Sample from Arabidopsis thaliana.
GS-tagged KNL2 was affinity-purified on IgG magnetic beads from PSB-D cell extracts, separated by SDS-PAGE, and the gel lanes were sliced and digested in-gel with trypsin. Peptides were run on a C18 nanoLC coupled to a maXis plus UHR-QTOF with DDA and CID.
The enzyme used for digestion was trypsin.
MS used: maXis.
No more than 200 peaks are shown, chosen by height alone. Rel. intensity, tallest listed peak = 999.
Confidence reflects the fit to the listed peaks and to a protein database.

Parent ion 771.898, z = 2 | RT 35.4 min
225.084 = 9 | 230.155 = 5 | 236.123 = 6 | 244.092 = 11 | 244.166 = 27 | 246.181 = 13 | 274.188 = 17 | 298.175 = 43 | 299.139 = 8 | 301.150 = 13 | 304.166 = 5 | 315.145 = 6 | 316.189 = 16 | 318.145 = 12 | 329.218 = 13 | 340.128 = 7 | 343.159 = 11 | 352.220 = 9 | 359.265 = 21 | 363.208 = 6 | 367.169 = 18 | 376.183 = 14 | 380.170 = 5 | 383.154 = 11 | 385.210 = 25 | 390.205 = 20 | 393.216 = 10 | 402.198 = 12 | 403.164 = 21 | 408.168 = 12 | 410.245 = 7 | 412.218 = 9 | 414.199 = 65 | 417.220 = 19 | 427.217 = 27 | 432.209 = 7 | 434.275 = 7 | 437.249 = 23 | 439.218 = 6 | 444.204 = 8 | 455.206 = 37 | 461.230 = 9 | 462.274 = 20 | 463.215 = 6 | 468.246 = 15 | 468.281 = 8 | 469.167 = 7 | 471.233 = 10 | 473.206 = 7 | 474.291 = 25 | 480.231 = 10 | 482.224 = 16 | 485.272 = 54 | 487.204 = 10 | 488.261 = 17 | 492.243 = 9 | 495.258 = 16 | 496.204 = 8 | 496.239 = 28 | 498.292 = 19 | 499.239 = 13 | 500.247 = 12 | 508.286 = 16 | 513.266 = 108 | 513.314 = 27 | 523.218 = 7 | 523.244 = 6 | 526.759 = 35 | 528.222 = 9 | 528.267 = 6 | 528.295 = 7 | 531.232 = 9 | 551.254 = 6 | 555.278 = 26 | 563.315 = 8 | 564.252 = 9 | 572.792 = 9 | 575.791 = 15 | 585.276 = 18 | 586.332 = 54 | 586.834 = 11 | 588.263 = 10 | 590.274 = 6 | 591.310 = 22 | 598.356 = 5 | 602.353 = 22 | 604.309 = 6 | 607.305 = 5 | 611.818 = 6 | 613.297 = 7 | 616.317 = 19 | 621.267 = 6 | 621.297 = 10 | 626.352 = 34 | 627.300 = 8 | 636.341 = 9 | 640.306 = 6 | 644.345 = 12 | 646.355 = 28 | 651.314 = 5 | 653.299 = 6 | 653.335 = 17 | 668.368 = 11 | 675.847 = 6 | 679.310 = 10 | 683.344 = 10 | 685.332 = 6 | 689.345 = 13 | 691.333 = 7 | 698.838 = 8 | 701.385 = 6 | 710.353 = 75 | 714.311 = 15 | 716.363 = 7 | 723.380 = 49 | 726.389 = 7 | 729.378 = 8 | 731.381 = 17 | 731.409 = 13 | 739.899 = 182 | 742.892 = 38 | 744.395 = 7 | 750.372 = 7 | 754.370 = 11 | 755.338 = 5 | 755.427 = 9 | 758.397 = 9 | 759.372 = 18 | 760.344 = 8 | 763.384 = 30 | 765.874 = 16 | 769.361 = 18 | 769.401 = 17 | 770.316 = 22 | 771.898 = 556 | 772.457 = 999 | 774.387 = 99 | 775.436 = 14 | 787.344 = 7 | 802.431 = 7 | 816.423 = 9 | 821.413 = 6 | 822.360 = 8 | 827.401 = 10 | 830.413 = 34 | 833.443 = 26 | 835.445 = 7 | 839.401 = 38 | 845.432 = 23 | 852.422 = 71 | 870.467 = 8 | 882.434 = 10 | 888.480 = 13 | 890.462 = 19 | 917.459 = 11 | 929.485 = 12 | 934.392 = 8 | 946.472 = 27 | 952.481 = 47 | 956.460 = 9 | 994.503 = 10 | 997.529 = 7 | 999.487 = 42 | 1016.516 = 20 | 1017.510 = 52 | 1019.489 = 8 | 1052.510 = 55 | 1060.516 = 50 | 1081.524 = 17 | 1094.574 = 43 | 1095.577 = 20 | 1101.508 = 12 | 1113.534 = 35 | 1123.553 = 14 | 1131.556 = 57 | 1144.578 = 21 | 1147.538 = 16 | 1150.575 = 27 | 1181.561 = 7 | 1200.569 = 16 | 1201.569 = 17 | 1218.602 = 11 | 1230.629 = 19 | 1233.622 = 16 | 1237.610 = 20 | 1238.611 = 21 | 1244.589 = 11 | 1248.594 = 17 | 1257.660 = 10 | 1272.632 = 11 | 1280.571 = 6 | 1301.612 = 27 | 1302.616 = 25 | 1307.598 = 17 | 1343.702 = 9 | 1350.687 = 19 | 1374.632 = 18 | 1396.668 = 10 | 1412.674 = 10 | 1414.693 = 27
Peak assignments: 771.90 parent^2, 739.90 parent-CH4SO^2, 710.35 y6, 952.48 y8, 839.40 y7, 763.38 parent-NH3^2, 646.36 y6-CH4SO, 1301.61 y11, 1414.69 y12, 1150.58 b10, 833.44 b7, 1302.62 y11 13C, 591.31 b5, 1238.61 y11-CH4SO 13C, 462.27 b4, 1237.61 y11-CH4SO, 890.46 b8, 1350.69 y12-CH4SO, 417.22 b7^2, 653.34 y5, 1081.52 y9, 1233.62 b11-CH4SO, 575.79 b10^2, 888.48 y8-CH4SO, 329.22 y3-CH4SO, 246.18 y2, 1244.59 y10, 1396.67 b12, 393.22 y3, 816.42 b7-NH3, 563.32 a5, 698.84 b12^2, 822.36 y7-NH3, 434.28 a4, 1280.57 b11-NH3, 640.31 b11-H2O^2, 651.31 y11^2
Rank 1: KLGYELEGPYM(ox)VK, probability 0.99
Modified residues: oxidation on M11
Chemical formula: C71H111N15O21S
Calculated mass: 1541.7800 Da
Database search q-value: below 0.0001
Neutral mass: 1541.781 Da
Residues whose order the peaks leave open: P9-Y10